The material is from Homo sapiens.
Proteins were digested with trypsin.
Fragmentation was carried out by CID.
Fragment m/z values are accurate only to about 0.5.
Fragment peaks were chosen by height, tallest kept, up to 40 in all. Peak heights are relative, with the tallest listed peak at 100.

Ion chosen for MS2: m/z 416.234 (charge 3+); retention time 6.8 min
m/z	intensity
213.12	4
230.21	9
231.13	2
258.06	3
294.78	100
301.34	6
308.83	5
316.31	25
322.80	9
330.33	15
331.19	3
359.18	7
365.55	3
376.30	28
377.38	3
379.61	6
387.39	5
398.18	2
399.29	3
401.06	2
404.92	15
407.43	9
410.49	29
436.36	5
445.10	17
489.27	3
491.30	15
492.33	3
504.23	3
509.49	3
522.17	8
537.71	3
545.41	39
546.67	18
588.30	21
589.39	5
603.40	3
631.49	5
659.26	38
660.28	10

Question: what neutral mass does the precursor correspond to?
From (m/z − 1.00728) × 3 we get 1245.680 Da.

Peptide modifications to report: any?
Reportable modification: yes; acetylation on the N-terminus and a TMT 6/10/11-plex tag on K9.

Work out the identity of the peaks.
{"y(1)": 376.30, "y(6)++": 445.10, "b(3)": 359.18, "b(5)++": 294.78, "b(6)": 659.26, "b(6)++ or y(4)++": 330.33, "b(5) or y(3)": 588.30, "p-H2O+++": 410.49, "y(1) M+1": 377.38, "b(6) M+1": 660.28}

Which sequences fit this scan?
[+42.0106]-MANNDAVLK[+229.1629]
Confidence in the match: 0.85

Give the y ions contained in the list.
y1 and y6.